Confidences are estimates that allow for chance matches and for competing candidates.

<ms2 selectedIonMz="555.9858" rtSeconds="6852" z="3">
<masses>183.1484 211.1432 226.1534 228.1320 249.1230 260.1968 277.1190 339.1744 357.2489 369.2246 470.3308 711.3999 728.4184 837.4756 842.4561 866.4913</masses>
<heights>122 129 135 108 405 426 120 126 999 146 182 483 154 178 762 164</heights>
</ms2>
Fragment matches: 260.1968 y2, 357.2489 y3, 470.3308 y4, 728.4184 y6, 842.4561 y7, 226.1534 b2, 711.3999 b6, 183.1484 internal LP-CO, 211.1432 internal LP, 228.1320 internal LN
Candidates:
1. KPKEDLLNEELPLK | 0.99
Bond coverage: 7 of 13

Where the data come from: The sample: organism: Trichodesmium; material: colonies of mixed morphology; setting: open ocean surface, subtropical Atlantic; extract: SDS protein extract, tryptic digest. Proteins were proteolysed with trypsin. Instrument of acquisition: Q Exactive HF.